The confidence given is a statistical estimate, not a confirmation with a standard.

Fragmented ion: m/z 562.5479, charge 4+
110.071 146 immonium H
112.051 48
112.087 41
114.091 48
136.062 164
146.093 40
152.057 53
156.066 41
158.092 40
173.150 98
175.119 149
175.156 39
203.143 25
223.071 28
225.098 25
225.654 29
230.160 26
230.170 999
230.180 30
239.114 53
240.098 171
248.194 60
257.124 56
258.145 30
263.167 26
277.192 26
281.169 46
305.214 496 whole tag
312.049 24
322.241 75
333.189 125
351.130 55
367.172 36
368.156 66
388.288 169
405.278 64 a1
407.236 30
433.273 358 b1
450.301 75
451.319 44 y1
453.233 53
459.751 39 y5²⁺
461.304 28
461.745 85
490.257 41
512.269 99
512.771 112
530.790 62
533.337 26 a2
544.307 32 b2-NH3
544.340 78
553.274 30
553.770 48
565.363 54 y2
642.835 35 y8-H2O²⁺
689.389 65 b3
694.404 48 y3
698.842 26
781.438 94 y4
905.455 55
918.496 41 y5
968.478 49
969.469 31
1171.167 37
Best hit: (+304.21)-QQQQQQQQHSENK(+304.21)
Reliability: near certain
Could also be: none close
Mods: a TMTpro tag on the N-terminus and a TMTpro tag on K13
Molecular formula: C80[13C]14H153N27[15N]4O32
Calculated mass: 2246.1649 Da
Error: -1.1 ppm
Bond coverage: 7 of 12
Protein's organism: Homo sapiens
Observed mass: 2246.162 Da

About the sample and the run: Sample species: Homo sapiens. The proteins were cleaved with trypsin. MS/MS on Orbitrap Exploris 480, fragmentation by HCD.